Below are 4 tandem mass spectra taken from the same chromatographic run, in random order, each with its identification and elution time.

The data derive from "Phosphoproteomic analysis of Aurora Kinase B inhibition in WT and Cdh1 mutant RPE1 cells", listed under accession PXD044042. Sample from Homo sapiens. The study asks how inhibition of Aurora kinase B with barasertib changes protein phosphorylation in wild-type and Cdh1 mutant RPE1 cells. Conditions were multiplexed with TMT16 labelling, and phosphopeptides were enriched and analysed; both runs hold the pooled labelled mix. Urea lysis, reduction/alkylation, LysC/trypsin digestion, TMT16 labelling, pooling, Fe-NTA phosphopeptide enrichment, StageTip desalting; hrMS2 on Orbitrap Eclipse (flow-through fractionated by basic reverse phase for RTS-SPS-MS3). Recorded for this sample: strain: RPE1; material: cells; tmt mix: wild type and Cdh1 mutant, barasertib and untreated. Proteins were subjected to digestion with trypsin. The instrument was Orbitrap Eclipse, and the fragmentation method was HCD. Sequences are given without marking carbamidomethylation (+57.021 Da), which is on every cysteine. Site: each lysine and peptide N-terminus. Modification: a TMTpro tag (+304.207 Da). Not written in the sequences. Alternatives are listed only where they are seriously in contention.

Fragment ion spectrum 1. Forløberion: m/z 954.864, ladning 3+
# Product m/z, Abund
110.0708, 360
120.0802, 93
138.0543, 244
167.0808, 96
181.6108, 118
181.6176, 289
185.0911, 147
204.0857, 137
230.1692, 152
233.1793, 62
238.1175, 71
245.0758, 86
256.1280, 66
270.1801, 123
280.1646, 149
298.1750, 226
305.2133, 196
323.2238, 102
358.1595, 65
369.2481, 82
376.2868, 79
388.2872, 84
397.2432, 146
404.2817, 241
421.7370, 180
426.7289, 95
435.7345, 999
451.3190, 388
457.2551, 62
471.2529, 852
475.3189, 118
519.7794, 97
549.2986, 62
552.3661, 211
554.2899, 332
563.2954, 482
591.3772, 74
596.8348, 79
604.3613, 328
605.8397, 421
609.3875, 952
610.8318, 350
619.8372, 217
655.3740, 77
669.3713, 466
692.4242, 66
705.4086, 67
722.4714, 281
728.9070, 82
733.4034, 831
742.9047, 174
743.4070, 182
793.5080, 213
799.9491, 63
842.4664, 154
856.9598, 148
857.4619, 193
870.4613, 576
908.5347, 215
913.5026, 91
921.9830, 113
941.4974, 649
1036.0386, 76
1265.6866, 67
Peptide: VAEEHAPSIVFIDEIDAIGTK, probability 99%
Explained peaks: 435.7345 (b5++), 609.3875 (y3), 471.2529 (b6++), 733.4034 (b4), 941.4974 (b6), 870.4613 (b5), 563.2954 (b8++), 669.3713 (b10++), 451.3190 (y1), 110.0708 (imm. H), 610.8318 (b9-H2O++), 554.2899 (b8-H2O++), 604.3613 (b3), 722.4714 (y4), 404.2817 (b1), 298.1750 (internal PSI), 619.8372 (b9++), 908.5347 (y6), 793.5080 (y5), 552.3661 (y2), 305.2133 (tag ion), 857.4619 (b13++ M+1), 743.4070 (b11++ M+1), 742.9047 (b11++), 842.4664 (a5), 280.1646 (internal PSI-H2O), 856.9598 (b13++), 185.0911 (internal PS), 397.2432 (internal PSIV), 475.3189 (b2), 519.7794 (b7++), 167.0808 (internal PS-H2O), 426.7289 (b5-H2O++), 120.0802 (imm. F), 913.5026 (a6), 245.0758 (internal DE), 376.2868 (a1), 591.3772 (y3-H2O), 238.1175 (internal APS-H2O), 705.4086 (a4), 1265.6866 (y9), 256.1280 (internal APS), 358.1595 (internal IDE)
Recorded at 108.2 min

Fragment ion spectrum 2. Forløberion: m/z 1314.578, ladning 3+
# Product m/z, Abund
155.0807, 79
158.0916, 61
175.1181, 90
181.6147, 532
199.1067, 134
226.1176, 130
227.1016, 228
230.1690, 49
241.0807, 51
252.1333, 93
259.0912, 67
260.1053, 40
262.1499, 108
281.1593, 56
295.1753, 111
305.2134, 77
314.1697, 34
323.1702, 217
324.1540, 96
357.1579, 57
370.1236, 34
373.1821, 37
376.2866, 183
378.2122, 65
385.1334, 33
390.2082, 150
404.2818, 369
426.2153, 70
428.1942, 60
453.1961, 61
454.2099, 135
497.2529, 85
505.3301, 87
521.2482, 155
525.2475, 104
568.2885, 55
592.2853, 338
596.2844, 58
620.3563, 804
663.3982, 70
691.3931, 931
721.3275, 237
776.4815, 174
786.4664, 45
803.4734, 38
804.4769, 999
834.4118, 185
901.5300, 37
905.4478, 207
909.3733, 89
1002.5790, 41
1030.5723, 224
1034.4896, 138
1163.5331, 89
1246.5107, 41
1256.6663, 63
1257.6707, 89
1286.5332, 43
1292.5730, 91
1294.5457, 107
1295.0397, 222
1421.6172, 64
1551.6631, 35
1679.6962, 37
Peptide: VTDALPEPEPPGAMAAS[+79.9663]EDEEEEEEALEAMQSR, probability 99%
Explained peaks: 804.4769 (b5), 691.3931 (b4), 620.3563 (b3), 404.2818 (b1), 592.2853 (y5), 721.3275 (y6), 227.1016 (internal PE), 1030.5723 (b7), 1295.0397 (y24-H3PO4++ M+1), 323.1702 (internal PPGA), 905.4478 (y8), 834.4118 (y7), 376.2866 (a1), 776.4815 (a5), 521.2482 (y4), 390.2082 (y3), 1034.4896 (y9), 454.2099 (internal PPGAM), 199.1067 (internal PE-CO), 226.1176 (internal PGA), 262.1499 (y2), 1294.5457 (y24-H3PO4++), 525.2475 (internal PPGAMA), 324.1540 (internal PEP), 252.1333 (internal PPG), 1292.5730 (y11), 175.1181 (y1), 1257.6707 (b9 M+1), 1163.5331 (y10), 505.3301 (b2), 155.0807 (internal PG), 305.2134 (tag ion), 663.3982 (a4), 259.0912 (internal EE), 1421.6172 (y12), 1256.6663 (b9), 453.1961 (internal PEPE), 158.0916 (y1-NH3), 428.1942 (internal PGAMA), 357.1579 (internal PGAM), 241.0807 (internal EE-H2O), 786.4664 (b5-H2O), 1002.5790 (a7), 260.1053 (internal MQ), 901.5300 (b6), 373.1821 (y3-NH3), 1679.6962 (y14), 314.1697 (internal EAL)
Recorded at 97.9 min

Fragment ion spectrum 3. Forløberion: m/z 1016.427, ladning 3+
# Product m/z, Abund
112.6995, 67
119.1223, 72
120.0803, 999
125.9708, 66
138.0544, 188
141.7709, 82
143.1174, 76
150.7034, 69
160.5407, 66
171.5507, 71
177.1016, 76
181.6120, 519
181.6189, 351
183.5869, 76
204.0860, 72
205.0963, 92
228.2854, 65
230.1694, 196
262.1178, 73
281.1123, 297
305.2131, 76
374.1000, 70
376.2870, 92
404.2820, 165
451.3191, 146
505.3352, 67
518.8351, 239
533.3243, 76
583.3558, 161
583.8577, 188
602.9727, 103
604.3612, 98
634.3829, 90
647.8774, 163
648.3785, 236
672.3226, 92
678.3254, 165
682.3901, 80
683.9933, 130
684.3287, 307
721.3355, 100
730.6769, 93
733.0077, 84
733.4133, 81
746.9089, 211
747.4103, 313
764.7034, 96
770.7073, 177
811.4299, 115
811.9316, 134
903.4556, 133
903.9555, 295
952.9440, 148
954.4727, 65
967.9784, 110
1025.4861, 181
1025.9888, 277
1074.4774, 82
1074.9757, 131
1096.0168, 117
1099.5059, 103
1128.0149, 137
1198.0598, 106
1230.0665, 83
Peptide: VEAKEES[+79.9663]EES[+79.9663]DEDM[+15.9949]GFGLFD, probability 99%
Explained peaks: 120.0803 (imm. F), 747.4103 (b8-H3PO4++ M+1), 281.1123 (y2), 518.8351 (b4++), 648.3785 (b6++ M+1), 746.9089 (b8-H3PO4++), 583.8577 (b5++ M+1), 404.2820 (b1), 647.8774 (b6++), 583.3558 (b5++), 811.9316 (b9-H3PO4++ M+1), 1074.9757 (b13-H3PO4++ M+1), 811.4299 (b9-H3PO4++), 604.3612 (b3), 376.2870 (a1), 1074.4774 (b13-H3PO4++), 682.3901 (b7-H3PO4++), 305.2131 (tag ion), 533.3243 (b2), 262.1178 (internal GFG)
Recorded at 131.5 min

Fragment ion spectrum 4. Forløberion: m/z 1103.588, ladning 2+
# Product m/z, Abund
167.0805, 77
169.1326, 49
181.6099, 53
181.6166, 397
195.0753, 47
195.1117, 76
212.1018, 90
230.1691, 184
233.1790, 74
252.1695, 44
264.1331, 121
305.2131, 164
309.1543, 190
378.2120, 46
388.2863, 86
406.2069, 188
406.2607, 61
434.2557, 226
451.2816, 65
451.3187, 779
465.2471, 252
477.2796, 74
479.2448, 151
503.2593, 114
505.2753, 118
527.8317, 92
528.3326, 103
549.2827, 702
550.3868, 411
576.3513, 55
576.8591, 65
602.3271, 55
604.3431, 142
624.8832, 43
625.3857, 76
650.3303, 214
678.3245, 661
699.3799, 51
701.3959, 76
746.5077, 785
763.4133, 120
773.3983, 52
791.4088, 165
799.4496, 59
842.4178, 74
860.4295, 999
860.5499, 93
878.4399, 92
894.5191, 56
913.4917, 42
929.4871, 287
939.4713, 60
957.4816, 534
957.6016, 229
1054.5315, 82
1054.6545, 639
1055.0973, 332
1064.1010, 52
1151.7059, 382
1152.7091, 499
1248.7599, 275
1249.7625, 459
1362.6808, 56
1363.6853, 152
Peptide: EDEIS[+79.9663]PPPPNPVVK, probability 99%
Explained peaks: 860.4295 (b5-H3PO4), 746.5077 (y4), 451.3187 (y1), 549.2827 (b2), 678.3245 (b3), 1054.6545 (y7), 957.4816 (b6-H3PO4), 1152.7091 (y8 M+1), 550.3868 (y2), 1151.7059 (y8), 1248.7599 (y9), 957.6016 (y6), 434.2557 (b1), 650.3303 (a3), 309.1543 (internal PPN), 406.2069 (internal PPPN), 791.4088 (b4), 305.2131 (tag ion), 604.3431 (internal PPNPVV), 763.4133 (a4), 505.2753 (internal PPNPV), 503.2593 (internal PPPPN), 528.3326 (y7++ M+1), 860.5499 (y5), 878.4399 (y13-NH3++), 527.8317 (y7++), 212.1018 (internal PN), 1054.5315 (b7-H3PO4), 195.1117 (internal PP), 406.2607 (a1), 1362.6808 (b10-H3PO4), 602.3271 (internal PPPNPV), 576.3513 (y8++), 773.3983 (b4-H2O), 699.3799 (y10-H2O++), 624.8832 (y9++)
Recorded at 53.4 min